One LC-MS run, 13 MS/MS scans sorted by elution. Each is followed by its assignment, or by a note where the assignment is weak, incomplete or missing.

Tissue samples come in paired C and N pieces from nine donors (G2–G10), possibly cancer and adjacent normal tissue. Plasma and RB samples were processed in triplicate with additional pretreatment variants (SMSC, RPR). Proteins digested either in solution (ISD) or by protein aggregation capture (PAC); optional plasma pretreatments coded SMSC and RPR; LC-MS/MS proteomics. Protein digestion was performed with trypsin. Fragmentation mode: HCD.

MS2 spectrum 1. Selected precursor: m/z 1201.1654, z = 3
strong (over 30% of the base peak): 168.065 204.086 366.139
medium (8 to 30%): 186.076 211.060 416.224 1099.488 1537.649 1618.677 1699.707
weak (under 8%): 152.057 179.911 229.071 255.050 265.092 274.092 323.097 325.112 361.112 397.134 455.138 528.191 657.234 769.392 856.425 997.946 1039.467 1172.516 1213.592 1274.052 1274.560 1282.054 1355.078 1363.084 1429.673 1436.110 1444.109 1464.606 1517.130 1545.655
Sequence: AQHNDSEQTQSPQQPGSR with an N-glycan of about 1607 Da, composition not settled 90%
Peaks accounted for:
mz,ion
416.22,y4
769.39,y7
856.43,y8
1213.59,y11
1429.67,y13
168.07,oxonium HexNAc-2H2O
186.08,oxonium HexNAc-H2O
204.09,oxonium HexNAc
366.14,oxonium HexHexNAc
528.19,oxonium Hex2HexNAc
997.95,Y0^2
1099.49,Y1^2
1172.52,Y1+Fuc^2
1274.05,Y2+Fuc^2
1282.05,Y3^2
1363.08,Y4^2
1444.11,Y5^2
1274.56,Y2+Fuc^2 M+1

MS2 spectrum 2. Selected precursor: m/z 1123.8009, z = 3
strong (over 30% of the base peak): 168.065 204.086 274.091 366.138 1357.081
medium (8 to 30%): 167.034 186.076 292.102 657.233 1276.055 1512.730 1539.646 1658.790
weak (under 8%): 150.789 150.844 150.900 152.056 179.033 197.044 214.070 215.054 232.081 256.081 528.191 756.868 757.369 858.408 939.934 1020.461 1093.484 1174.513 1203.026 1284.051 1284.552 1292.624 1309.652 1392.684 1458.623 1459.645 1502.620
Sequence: no confident match

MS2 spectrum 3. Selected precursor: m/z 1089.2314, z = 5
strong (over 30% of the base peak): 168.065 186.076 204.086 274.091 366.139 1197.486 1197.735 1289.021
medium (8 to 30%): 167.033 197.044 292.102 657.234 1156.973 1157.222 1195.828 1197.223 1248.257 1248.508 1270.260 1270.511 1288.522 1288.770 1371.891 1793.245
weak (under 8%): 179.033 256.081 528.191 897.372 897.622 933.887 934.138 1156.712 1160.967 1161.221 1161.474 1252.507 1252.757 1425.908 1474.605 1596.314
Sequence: none found

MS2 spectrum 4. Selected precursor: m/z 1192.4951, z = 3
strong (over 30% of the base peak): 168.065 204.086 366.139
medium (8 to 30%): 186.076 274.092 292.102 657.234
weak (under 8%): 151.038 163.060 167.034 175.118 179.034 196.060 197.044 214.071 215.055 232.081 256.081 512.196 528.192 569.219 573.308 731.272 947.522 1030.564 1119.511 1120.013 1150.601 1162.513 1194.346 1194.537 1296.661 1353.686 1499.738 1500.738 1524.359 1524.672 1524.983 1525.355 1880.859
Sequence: no reliable match

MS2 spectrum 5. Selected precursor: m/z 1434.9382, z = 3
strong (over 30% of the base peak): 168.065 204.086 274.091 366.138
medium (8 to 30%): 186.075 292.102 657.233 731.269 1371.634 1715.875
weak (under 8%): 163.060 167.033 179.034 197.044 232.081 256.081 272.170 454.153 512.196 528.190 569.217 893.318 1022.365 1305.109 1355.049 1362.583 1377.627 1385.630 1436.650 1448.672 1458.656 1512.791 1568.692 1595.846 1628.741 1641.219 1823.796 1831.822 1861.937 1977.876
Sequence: not identified

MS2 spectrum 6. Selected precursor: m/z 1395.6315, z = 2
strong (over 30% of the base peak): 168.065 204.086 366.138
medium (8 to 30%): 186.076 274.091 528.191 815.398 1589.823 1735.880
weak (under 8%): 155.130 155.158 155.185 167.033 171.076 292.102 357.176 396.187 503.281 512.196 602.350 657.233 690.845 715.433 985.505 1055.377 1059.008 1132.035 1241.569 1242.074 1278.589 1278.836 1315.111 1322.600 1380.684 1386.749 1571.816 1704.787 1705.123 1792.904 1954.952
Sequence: EVNDTLLVNELK plus an N-glycan near 1404 Da; its composition is open 90%
Peaks accounted for:
mz,ion
503.28,y4
602.35,y5
715.43,y6
168.07,oxonium HexNAc-2H2O
186.08,oxonium HexNAc-H2O
204.09,oxonium HexNAc
366.14,oxonium HexHexNAc
512.20,oxonium HexHexNAcFuc
528.19,oxonium Hex2HexNAc
1059.01,Y4^2
1386.75,Y0
1589.82,Y1
1735.88,Y1+Fuc
1792.90,Y2
1954.95,Y3
357.18,int NEL

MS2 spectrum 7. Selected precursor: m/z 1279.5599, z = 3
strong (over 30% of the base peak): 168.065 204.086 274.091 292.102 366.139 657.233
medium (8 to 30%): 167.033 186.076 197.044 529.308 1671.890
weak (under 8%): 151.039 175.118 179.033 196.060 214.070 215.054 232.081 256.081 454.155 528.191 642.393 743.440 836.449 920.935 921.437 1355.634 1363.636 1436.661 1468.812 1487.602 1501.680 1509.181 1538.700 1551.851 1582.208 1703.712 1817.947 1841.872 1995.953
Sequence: VEAAQNLTLPGSLR plus an N-glycan near 2368 Da; its composition is open 90%
Peaks accounted for:
mz,ion
175.12,y1
529.31,y5
642.39,y6
743.44,y7
168.07,oxonium HexNAc-2H2O
186.08,oxonium HexNAc-H2O
204.09,oxonium HexNAc
274.09,oxonium NeuAc-H2O
292.10,oxonium NeuAc
366.14,oxonium HexHexNAc
528.19,oxonium Hex2HexNAc
657.23,oxonium HexHexNAcNeuAc
836.45,Y1^2
1468.81,Y0
1671.89,Y1
1817.95,Y1+Fuc

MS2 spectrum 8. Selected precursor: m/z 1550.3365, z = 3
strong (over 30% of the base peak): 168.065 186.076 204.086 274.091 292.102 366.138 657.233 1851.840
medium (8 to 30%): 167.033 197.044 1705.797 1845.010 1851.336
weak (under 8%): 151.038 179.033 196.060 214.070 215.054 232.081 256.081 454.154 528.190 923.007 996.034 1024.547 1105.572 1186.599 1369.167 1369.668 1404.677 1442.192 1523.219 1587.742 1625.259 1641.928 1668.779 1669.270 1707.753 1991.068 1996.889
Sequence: unknown

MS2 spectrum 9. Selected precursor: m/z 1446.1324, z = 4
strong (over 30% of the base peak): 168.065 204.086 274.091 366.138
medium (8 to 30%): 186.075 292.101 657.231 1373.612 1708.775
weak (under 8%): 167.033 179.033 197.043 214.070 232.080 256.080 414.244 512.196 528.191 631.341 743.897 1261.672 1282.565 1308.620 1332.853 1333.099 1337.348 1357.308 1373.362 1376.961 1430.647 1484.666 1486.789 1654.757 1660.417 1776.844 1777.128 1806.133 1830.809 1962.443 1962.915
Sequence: unassigned

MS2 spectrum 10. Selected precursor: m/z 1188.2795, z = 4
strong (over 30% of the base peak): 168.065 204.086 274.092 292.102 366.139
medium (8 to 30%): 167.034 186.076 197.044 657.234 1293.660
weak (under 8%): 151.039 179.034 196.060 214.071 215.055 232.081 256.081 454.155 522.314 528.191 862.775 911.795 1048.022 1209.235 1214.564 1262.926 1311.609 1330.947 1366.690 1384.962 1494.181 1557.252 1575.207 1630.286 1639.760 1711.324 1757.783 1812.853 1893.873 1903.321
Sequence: none found

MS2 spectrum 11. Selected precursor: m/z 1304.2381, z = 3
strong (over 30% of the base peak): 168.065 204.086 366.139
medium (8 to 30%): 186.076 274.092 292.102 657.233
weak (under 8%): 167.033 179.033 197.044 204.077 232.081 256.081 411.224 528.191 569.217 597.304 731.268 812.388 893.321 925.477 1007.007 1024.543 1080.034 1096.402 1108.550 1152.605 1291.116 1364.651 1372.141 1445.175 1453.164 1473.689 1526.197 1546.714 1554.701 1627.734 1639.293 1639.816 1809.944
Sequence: LN[Glycan:HexNAc5Hex4Fuc1NeuAc1]DTTLQVLNTWYTK 90%
Mass error: +0.0 ppm
Peaks accounted for:
mz,ion
411.22,y3
597.30,y4
812.39,y6
925.48,y7
1024.54,y8
1152.61,y9
168.07,oxonium HexNAc-2H2O
186.08,oxonium HexNAc-H2O
204.09,oxonium HexNAc
274.09,oxonium NeuAc-H2O
292.10,oxonium NeuAc
366.14,oxonium HexHexNAc
528.19,oxonium Hex2HexNAc
657.23,oxonium HexHexNAcNeuAc
1007.01,Y1^2
1080.03,Y1+Fuc^2
1108.55,Y2^2
1809.94,Y0

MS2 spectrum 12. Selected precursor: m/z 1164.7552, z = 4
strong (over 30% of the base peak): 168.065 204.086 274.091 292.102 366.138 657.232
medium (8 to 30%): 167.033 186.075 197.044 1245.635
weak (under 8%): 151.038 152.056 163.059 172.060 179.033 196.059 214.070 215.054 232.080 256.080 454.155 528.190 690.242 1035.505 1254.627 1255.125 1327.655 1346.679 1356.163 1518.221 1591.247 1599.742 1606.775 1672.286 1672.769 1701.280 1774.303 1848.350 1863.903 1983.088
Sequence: ITN[Glycan:HexNAc4Hex5Fuc1NeuAc2]ISAVEMTPLPTC[Carbamidomethyl]LQFNR 90%
Mass error: +0.2 ppm
Peaks accounted for:
mz,ion
1035.51,y8
1245.64,y10
1346.68,y11
1606.78,y13
1863.90,y16
168.07,oxonium HexNAc-2H2O
186.08,oxonium HexNAc-H2O
204.09,oxonium HexNAc
274.09,oxonium NeuAc-H2O
292.10,oxonium NeuAc
366.14,oxonium HexHexNAc
528.19,oxonium Hex2HexNAc
657.23,oxonium HexHexNAcNeuAc
1254.63,Y1^2
1327.66,Y1+Fuc^2
1356.16,Y2^2
1518.22,Y4^2
1255.13,Y1^2 M+1

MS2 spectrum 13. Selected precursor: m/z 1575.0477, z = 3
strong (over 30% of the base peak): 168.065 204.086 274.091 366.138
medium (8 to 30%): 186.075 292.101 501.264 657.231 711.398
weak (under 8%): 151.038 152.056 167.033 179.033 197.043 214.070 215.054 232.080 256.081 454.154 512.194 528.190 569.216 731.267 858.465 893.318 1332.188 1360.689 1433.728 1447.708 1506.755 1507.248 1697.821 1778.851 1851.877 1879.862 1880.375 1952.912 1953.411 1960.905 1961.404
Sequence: LEGLLLGYGSN[Glycan:HexNAc4Hex5Fuc1NeuAc1]VSPNQYFPLPAEGK 90%
Mass error: +4.7 ppm
Peaks accounted for:
mz,ion
501.26,y5
711.40,y7
858.47,y8
1360.69,y12
1447.71,y13
168.07,oxonium HexNAc-2H2O
186.08,oxonium HexNAc-H2O
204.09,oxonium HexNAc
274.09,oxonium NeuAc-H2O
292.10,oxonium NeuAc
366.14,oxonium HexHexNAc
512.19,oxonium HexHexNAcFuc
528.19,oxonium Hex2HexNAc
657.23,oxonium HexHexNAcNeuAc
1332.19,Y0^2
1433.73,Y1^2
1506.76,Y1+Fuc^2
1507.25,Y1+Fuc^2 M+1